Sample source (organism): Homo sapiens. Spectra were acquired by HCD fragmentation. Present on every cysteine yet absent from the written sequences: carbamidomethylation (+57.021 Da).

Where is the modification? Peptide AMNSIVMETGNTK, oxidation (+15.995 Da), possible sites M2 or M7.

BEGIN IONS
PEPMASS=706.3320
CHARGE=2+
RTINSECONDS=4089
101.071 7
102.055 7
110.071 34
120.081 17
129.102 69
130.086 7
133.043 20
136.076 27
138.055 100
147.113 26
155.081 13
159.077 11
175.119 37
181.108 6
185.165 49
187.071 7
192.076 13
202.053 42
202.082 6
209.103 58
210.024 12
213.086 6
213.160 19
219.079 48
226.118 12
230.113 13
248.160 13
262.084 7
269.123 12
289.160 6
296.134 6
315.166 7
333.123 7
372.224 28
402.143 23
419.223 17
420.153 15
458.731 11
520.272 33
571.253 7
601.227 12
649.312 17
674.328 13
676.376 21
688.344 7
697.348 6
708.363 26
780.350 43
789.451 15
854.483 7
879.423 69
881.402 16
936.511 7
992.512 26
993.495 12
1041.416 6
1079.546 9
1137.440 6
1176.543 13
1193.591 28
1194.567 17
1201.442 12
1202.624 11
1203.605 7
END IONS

The modification resides on M2; written in full, AM(ox)NSIVMETGNTK. Supporting ion data: b2 at 219.079, y7 at 780.350 and y8 at 879.423. Fit: M2, not M7.

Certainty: 99%
Annotation: 102.055 -> imm E | 129.102 -> y1-H2O | 130.086 -> y1-NH3 | 147.113 -> y1 | 155.081 -> b2-CH4SO | 219.079 -> b2 | 248.160 -> y2 | 269.123 -> b3-CH4SO | 315.166 -> internal NSI | 333.123 -> b3 | 402.143 -> b4-H2O | 419.223 -> y4 | 420.153 -> b4 | 520.272 -> y5 | 649.312 -> y6 | 674.328 -> precursor-CH4SO++ | 780.350 -> y7 | 879.423 -> y8 | 992.512 -> y9 | 1079.546 -> y10 | 1176.543 -> y11-NH3 | 1193.591 -> y11